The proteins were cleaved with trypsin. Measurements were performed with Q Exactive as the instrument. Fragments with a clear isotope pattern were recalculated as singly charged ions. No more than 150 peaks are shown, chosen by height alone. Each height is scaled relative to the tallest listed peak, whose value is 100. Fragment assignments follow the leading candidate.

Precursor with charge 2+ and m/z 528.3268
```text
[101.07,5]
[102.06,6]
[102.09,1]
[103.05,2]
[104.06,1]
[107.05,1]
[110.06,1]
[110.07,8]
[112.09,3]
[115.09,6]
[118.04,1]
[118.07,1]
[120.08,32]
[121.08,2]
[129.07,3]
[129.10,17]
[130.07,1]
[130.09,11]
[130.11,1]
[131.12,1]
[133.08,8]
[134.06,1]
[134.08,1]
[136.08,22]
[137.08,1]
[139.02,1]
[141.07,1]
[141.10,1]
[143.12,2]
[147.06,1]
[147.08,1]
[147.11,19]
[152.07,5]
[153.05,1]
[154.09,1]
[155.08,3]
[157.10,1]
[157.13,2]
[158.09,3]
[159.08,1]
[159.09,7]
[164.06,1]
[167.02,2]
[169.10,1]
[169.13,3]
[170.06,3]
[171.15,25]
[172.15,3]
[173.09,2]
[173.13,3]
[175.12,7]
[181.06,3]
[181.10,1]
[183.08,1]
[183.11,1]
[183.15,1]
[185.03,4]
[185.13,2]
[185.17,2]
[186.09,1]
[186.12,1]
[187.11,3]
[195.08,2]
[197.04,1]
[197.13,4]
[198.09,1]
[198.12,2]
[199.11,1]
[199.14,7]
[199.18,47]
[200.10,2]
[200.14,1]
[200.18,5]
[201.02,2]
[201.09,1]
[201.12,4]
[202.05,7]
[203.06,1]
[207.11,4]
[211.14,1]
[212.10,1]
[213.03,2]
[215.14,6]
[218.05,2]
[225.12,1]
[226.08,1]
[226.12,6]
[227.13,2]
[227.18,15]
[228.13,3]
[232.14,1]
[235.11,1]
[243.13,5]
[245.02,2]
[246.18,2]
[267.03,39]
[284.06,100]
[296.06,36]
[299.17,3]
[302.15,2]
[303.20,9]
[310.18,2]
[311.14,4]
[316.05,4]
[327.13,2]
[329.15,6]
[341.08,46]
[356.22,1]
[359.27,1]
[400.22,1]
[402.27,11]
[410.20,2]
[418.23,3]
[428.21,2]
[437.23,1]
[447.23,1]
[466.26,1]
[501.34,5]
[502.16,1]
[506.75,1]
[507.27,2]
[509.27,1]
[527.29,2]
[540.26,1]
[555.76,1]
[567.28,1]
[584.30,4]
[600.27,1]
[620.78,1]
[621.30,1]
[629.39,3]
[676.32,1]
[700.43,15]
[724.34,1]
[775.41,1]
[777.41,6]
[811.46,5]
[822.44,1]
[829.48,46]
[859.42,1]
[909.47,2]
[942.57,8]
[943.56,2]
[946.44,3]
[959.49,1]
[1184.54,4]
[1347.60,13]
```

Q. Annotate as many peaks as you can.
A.
- y1 +K, 147.11
- y2 +V, 246.18
- y3 +G, 303.20
- y4 +V, 402.27
- y5 +V, 501.34
- y6 +Q, 629.39
- y7 +A, 700.43
- y8 +E, 829.48
- y9 +L, 942.57
- b2 +IL, 227.18
- b3 +E, 356.22
- y1-H2O, 129.10
- y1-NH3, 130.09
- y8-H2O, 811.46
- a2, 199.18
- AQV internal, 299.17
- EAQ-H2O internal, 311.14
- EAQ internal, 329.15
- EAQV internal, 428.21
- immonium Q, 101.07
- immonium E, 102.06
- y1-H2O M+1, 130.11
- a2 M+1, 200.18

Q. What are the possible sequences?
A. ILEAQVVGVK, 0.99

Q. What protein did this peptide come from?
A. Medium-chain acyl-CoA ligase ACSF2, mitochondrial (acsf2, Q0P4F7), residues 526 to 535.

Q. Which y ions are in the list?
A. y1, y2, y3, y4, y5, y6, y7, y8 and y9.

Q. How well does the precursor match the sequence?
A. Using the theoretical m/z of 528.3266, one obtains an error of +0.4 ppm.

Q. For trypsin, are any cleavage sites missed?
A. No, none.